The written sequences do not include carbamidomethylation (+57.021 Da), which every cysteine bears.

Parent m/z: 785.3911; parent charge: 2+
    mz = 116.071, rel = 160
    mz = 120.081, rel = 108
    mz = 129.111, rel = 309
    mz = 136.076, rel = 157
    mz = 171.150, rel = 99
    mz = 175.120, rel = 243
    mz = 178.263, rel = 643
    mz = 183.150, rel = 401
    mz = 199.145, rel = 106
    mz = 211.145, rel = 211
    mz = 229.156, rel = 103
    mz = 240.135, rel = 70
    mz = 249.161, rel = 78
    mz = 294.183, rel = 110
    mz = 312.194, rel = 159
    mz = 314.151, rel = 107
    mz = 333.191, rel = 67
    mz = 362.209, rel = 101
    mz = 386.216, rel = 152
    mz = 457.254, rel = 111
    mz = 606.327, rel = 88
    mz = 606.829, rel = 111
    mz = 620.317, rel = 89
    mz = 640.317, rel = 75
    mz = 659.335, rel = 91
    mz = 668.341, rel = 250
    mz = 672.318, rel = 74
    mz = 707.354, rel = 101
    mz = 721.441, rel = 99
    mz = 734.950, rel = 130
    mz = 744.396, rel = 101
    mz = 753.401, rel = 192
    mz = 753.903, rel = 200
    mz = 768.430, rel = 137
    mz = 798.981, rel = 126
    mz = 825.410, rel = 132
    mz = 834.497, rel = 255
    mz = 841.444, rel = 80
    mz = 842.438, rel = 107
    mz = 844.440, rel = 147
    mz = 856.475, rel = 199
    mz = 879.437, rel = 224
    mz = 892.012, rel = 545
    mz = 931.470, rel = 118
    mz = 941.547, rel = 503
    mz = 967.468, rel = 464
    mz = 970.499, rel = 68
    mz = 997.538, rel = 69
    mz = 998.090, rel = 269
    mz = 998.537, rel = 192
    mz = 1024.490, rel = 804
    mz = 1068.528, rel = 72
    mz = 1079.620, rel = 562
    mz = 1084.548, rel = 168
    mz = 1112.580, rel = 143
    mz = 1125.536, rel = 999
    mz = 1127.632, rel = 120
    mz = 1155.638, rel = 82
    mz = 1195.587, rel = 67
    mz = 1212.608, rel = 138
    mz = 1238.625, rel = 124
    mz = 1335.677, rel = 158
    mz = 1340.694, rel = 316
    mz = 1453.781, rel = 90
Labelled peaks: 175.120 (y1), 386.216 (y3), 457.254 (y4), 620.317 (y5), 707.354 (y6), 967.468 (y8), 1024.490 (y9), 1125.536 (y10), 1238.625 (y11), 1335.677 (y12), 668.341 (y12++), 659.335 (y12-H2O++), 314.151 (b3-H2O), 294.183 (int(PIT-H2O)), 312.194 (int(PIT)), 120.081 (immonium F), 136.076 (immonium Y)
Call: FSPITGPYSYAPNR
Reliability: confident
PTMs: none | Molecular formula: C73H104N18O21 | Monoisotopic mass: 1568.7623 Da | Bonds covered: 10 of 13 | Source protein: Hypothetical conserved protein (RHE_CH01553, Q2K9Y1) | Location: 50-63 | Protein's organism: Rhizobium etli | Neutral mass: 1568.768 Da | Order taken from the database: F1-S2, P7-Y8, P12-N13

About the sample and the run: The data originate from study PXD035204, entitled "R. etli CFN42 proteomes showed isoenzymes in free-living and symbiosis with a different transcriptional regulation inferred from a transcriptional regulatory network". The analysed material came from Rhizobium etli CFN 42. Sample details: strain: CFN42; material: bacteroids from root nodules; setting: symbiosis with Phaseolus vulgaris; time: 18 days post-inoculation. The peptides result from digestion with trypsin. Instrument used: LTQ. Fragmentation used: HCD.